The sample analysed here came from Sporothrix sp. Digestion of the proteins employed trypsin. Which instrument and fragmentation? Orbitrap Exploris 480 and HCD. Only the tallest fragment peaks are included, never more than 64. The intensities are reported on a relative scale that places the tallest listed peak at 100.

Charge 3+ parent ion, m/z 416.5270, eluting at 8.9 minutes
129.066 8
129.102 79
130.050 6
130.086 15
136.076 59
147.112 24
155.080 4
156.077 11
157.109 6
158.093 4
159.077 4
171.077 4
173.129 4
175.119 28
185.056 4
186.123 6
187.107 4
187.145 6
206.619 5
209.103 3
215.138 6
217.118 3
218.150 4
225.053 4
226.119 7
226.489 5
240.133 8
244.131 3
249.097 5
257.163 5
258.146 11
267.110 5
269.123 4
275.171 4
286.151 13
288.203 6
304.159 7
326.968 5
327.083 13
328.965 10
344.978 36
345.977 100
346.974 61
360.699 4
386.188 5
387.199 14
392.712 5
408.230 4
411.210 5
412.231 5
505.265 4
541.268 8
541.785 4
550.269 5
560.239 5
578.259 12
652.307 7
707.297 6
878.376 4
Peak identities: y1-H2O = 129.102, y1-NH3 = 130.086, imm(Y) = 136.076, y1 = 147.112, y3++ = 206.619, y2-NH3 = 258.146, b2-NH3 = 269.123, y2 = 275.171, b2 = 286.151, a3 = 387.199, y3 = 412.231, y4 = 541.268, b4-H2O = 560.239, b4 = 578.259, y5-H2O = 652.307, b5 = 707.297
Best candidate: REEYEEHQK, very high
PTMs: none; Mass error: +1.1 ppm; Share of listed intensity explained: 38%; Backbone bonds with an ion: 6 of 8; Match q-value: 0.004; Specificity: one end was not made by the enzyme